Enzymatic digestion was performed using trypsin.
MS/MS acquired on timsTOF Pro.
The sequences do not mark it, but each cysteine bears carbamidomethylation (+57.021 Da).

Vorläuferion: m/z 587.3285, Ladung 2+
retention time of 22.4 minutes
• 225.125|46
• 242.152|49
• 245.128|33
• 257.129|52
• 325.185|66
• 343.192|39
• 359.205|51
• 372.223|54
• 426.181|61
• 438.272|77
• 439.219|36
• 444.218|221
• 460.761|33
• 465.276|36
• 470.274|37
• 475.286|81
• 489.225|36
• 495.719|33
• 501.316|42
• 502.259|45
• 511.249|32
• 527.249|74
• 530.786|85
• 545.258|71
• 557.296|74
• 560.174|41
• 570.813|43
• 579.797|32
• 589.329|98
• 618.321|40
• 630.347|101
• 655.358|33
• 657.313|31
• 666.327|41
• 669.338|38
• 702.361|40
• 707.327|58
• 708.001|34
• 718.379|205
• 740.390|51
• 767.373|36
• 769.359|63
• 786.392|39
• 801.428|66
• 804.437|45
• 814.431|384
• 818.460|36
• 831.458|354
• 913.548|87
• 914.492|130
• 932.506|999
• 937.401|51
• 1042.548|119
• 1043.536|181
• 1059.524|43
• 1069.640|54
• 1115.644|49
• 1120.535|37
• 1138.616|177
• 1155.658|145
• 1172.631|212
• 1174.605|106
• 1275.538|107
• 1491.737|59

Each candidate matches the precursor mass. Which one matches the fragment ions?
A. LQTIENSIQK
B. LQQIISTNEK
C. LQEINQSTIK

A; LQTIENSIQK. The b and y ions that match come to 9 for A, 4 for B and 3 for C.

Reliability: 99%
Annotation:
| m/z | ion |
|---|---|
| 932.506 | y8 |
| 814.431 | y7-17 |
| 831.458 | y7 |
| 718.379 | y6 |
| 1043.536 | y9-17 |
| 914.492 | y8-18 |
| 1042.548 | y9-18 |
| 589.329 | y5 |
| 530.786 | y9(2+) |
| 475.286 | y4 |
| 438.272 | b4-18 |
| 325.185 | b3-18 |
| 769.359 | b7-17 |
| 242.152 | b2 |
| 225.125 | b2-17 |
| 343.192 | b3 |
| 786.392 | b7 |